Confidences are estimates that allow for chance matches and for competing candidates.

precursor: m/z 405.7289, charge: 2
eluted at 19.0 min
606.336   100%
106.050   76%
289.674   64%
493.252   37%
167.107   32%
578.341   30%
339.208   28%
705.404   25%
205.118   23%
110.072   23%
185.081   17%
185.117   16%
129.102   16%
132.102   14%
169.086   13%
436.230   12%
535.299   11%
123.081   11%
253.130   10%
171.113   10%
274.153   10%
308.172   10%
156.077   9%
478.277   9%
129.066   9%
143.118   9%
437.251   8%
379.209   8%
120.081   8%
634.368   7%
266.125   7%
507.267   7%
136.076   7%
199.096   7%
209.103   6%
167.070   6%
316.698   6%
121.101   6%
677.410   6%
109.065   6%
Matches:
1. AGVAHGIVS (prob. 99%)
Calculated mass: 809.4396 Da
Explained intensity: 54%
Bonds covered: 5 of 8
Residues the ladder does not order: A1-G2, V3-H5
Matched peaks: b7 606.336, y1 106.050, b6 493.252, a7 578.341, b8 705.404, y2 205.118, H immonium 110.072, b5 436.230, VA internal 171.113, VAH internal 308.172, b2 129.066, VA-28 internal 143.118, AHGI internal 379.209, AHG internal 266.125, AH internal 209.103, a8 677.410

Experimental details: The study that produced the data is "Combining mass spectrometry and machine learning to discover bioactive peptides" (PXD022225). The sample derives from Mus musculus. The sample: material: brain; strain: C57BL/KS; genotype: Lepr db/+; health: lean control; time: age 15 weeks. Keep in mind that nobody digested this sample with a protease before measuring it. Fragmentation technique: HCD.